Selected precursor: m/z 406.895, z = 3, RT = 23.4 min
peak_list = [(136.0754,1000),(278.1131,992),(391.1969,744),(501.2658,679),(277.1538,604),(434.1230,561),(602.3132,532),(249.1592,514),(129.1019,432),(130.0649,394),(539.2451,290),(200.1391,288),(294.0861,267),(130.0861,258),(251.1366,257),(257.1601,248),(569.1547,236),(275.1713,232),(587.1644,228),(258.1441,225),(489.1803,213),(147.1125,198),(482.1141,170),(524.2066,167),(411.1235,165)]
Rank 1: IYNILTPEQK [near certain, 99%]
Modifications: none; Theoretical neutral mass: 1217.6656 Da; Share of listed intensity explained: 70%; Backbone bonds with an ion: 6 of 9; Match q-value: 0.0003; Protein's organism: Escherichia coli
Fragment assignments: 129.1019 = y1-H2O | 130.0861 = y1-NH3 | 136.0754 = immonium Y | 147.1125 = y1 | 249.1592 = a2 | 251.1366 = y4++ | 257.1601 = y2-H2O | 258.1441 = y2-NH3 | 275.1713 = y2 | 277.1538 = b2 | 278.1131 = YN internal | 391.1969 = b3 | 501.2658 = y4 | 602.3132 = y5

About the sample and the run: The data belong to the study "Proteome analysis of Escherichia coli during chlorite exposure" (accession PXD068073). Sample species: Escherichia coli. Proteolysis was carried out with trypsin. These spectra were measured on Orbitrap Astral.